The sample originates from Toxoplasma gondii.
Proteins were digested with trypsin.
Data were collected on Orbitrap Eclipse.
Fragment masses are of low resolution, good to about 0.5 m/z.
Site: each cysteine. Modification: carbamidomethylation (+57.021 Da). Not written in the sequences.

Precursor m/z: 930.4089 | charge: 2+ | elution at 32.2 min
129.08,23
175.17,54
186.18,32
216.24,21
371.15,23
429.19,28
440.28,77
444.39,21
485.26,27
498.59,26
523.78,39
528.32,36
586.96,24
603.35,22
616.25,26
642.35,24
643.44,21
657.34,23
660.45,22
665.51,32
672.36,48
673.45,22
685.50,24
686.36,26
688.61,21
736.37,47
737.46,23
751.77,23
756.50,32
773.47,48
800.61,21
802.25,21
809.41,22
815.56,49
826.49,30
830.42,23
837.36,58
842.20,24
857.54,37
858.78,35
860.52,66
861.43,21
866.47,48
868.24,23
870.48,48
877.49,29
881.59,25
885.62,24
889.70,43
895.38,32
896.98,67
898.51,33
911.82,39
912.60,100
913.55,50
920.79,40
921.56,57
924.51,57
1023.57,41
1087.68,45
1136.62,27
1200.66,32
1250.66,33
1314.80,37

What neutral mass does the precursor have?
From (m/z − 1.00728) × 2 we get 1858.803 Da.

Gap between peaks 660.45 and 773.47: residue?
The step is 113.02; leucine or isoleucine (L/I) has residue mass 113.08 and matches it.

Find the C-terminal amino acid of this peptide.
Arginine, written R.

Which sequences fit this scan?
1) SGNTDANLYSTPDM[Oxidation]TTR [almost certain, 99%]

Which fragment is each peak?
y7 (837.36); parent-H2O++ (921.56); y8 (924.51); y1 (175.17); b8 (773.47); y6 (736.37); y9 (1087.68); b10 (1023.57); y11 (1314.80); b6-H2O (528.32); y10 (1200.66); b7-H2O (642.35); y6 isotope (737.46); b7 (660.45)